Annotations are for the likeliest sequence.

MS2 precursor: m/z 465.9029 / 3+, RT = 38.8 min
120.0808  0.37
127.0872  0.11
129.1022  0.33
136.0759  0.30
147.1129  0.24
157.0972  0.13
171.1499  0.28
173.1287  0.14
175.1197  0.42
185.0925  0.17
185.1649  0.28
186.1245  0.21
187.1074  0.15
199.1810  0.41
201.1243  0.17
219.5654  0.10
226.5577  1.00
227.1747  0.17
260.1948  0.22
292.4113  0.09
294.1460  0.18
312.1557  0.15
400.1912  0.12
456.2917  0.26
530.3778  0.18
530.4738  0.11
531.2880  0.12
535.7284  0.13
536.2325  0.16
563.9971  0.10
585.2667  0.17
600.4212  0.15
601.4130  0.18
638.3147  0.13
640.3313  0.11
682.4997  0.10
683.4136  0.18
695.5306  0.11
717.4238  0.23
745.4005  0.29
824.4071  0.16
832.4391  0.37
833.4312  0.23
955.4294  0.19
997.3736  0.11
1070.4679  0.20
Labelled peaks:
m/z 175.1197: y(1) +R
m/z 955.4294: y(7)
m/z 1070.4679: y(8) +D
m/z 535.7284: y(8)^2
m/z 585.2667: y(9)^2 +V
m/z 227.1747: b(2) +LL
m/z 199.1810: a(2)
m/z 136.0759: immonium Y
m/z 536.2325: y(8)^2 iso1
Likeliest peptide: LLVDDQDMYKR
Reliability: highly likely, 90%
Elemental formula: C60H98N16O20S; Precursor mass error: +0.3 ppm; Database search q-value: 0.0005; Protein match: FAD-binding domain-containing protein (FOMPIDRAFT_1159493, S8ED85); Location: 547-557; Measured neutral mass: 1394.687 Da

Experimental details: Sample origin: Fomitopsis pinicola. Proteins were cut into peptides with trypsin. Note that the instrument was Orbitrap Exploris 480.